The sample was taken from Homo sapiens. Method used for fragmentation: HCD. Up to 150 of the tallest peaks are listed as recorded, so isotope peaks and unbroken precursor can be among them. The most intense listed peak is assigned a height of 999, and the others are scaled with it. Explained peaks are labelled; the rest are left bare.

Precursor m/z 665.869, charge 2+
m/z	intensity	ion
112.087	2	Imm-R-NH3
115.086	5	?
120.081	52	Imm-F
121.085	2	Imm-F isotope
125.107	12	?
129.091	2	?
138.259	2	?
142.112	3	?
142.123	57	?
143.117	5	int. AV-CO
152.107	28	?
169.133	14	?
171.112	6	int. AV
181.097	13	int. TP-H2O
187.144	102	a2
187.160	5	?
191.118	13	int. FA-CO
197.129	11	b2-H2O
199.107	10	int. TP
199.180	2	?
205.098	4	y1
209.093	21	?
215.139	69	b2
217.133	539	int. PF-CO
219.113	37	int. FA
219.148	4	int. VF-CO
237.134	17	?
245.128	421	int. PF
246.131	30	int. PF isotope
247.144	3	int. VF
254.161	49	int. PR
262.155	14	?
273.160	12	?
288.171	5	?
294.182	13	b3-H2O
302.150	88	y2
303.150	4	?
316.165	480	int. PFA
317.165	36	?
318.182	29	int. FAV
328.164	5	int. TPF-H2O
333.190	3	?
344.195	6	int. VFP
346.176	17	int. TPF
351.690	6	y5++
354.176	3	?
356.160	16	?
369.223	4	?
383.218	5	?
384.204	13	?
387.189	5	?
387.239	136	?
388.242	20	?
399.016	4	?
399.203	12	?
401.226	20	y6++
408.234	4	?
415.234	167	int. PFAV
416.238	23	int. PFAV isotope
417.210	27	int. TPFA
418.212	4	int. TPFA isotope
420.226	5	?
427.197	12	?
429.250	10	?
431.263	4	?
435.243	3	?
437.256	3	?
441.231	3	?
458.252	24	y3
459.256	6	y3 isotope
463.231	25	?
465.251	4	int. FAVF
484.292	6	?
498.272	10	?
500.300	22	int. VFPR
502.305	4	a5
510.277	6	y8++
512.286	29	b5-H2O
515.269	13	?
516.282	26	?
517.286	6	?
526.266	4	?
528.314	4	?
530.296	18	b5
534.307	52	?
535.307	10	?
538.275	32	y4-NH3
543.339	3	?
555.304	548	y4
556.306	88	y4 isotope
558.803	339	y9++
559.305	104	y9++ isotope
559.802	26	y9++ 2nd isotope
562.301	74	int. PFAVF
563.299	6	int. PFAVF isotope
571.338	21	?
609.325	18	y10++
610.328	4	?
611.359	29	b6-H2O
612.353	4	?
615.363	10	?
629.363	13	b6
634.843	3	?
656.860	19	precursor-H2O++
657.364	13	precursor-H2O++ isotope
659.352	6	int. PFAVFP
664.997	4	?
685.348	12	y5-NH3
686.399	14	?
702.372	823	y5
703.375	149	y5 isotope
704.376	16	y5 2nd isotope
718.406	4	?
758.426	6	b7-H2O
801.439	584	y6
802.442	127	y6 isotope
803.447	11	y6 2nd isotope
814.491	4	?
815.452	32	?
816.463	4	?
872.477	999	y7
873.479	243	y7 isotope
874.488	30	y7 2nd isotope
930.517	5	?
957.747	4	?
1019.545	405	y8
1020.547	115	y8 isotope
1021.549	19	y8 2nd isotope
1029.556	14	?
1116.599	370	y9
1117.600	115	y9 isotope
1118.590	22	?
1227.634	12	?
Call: LTPFAVFPRPW
Confidence in the match: 0.99
PTMs: none
Share of listed intensity explained: 90%
Cleavages seen: 10 of 10
From protein: Acid phosphatase type 7 (ACP7, Q6ZNF0)
Taxon: Homo sapiens
Stretches of unproven order: none